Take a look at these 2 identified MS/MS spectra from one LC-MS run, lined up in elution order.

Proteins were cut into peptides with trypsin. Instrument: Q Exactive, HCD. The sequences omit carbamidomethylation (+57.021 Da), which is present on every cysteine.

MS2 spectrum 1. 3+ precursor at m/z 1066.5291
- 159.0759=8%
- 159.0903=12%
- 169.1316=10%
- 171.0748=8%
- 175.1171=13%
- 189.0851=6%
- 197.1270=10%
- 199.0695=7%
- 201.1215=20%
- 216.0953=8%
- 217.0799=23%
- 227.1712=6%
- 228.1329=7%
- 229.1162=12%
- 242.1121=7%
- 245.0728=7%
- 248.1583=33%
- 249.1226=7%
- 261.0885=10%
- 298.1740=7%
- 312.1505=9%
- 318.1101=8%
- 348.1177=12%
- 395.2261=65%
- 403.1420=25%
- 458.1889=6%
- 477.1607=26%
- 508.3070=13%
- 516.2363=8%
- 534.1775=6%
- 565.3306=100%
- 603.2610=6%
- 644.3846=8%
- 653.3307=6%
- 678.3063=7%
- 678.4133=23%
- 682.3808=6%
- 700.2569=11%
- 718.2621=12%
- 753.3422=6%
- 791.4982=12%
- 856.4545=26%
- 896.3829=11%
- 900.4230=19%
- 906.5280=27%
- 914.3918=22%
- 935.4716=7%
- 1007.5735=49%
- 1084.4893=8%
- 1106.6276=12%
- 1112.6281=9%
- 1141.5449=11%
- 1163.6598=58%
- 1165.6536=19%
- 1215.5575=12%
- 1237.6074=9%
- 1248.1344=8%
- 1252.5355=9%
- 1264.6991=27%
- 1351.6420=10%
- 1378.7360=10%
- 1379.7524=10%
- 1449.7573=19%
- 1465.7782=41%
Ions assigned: y2 at 248.1583; y3 at 395.2261; y4 at 508.3070; y5 at 565.3306; y6 at 678.4133; y7 at 791.4982; y8 at 906.5280; y9 at 1007.5735; y10 at 1106.6276; y11 at 1163.6598; y12 at 1264.6991; y13 at 1378.7360; y14 at 1465.7782; b2 at 217.0799; b3 at 348.1177; b4 at 477.1607; b5 at 534.1775; b7 at 718.2621; b9 at 914.3918; b12 at 1215.5575; b2-H2O at 199.0695; b7-H2O at 700.2569; b9-H2O at 896.3829; a2 at 189.0851; SA internal at 159.0759; PV-CO internal at 169.1316; PV internal at 197.1270; VT internal at 201.1215; NT internal at 216.0953; LI internal at 227.1712; DI internal at 229.1162; GPS internal at 242.1121; ED internal at 245.0728; FT internal at 249.1226; ME internal at 261.0885; PVT internal at 298.1740; MEG internal at 318.1101; SAED internal at 403.1420
Top hit: TDMEGPSPVTSLSAEDISNTGVTDLIGLFTK picked at isotope +2
P(correct): 0.99
Monoisotopic mass: 3194.5541 Da
Cleavages seen: 20 of 30

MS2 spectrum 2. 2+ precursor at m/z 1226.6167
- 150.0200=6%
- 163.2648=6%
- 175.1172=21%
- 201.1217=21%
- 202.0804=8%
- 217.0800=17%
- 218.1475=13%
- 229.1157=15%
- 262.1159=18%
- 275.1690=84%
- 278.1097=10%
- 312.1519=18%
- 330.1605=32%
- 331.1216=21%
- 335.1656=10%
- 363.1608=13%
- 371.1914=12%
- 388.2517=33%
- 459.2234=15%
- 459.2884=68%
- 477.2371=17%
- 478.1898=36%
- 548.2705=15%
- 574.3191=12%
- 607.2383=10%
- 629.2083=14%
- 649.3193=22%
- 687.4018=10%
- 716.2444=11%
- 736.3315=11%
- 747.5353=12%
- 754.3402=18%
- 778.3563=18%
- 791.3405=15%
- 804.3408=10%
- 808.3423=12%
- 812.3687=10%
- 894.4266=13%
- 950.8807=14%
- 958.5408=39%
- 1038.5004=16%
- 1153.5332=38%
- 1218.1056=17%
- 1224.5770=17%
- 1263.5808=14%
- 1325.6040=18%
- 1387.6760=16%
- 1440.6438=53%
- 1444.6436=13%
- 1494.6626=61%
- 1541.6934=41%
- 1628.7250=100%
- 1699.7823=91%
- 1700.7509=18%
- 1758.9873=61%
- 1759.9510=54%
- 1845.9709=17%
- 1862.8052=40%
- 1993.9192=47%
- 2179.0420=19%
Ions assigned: y2 at 218.1475; y3 at 275.1690; y4 at 388.2517; y5 at 459.2884; y6 at 574.3191; y7 at 687.4018; y10 at 958.5408; y19 at 1845.9709; b2 at 217.0800; b3 at 331.1216; b4 at 478.1898; b5 at 607.2383; b14 at 1494.6626; b19 at 1993.9192; y2-NH3 at 201.1217; precursor-NH3^2+ at 1218.1056; AIDA internal at 371.1914
Top hit: SENFESPSPLAVVDSIAIDAIGAK, carrying a sodium ion in place of a proton (+21.982 Da) at an undetermined site
P(correct): 0.90